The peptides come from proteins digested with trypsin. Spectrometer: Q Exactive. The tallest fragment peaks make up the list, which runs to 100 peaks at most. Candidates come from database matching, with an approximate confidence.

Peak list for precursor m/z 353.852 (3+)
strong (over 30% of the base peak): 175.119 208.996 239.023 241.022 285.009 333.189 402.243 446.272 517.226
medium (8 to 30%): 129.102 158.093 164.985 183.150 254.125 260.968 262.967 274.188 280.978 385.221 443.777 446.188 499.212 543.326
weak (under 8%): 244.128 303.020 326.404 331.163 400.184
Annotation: 175.12 is y1 | 333.19 is y3 | 446.27 is y4 | 543.33 is y5 | 244.13 is b2 | 331.16 is b3 | 446.19 is b4 | 517.23 is b5 | 158.09 is y1-NH3 | 499.21 is b5-H2O
Putative peptide: KDSDAPIGTR
Conf.: confident, 99%
Other contenders: none
Modified residues: none
Molecular formula: C43H74N14O17
Explained intensity: 42%
Bonds covered: 7 of 9
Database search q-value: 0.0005
Source protein: Glucose repressible protein Grg1, putative (AFUA_5G14210, Q4WW28)
Measured neutral mass: 1058.534 Da
Termini: one end was not made by the enzyme
Residues whose order the peaks leave open: K1-D2, G8-T9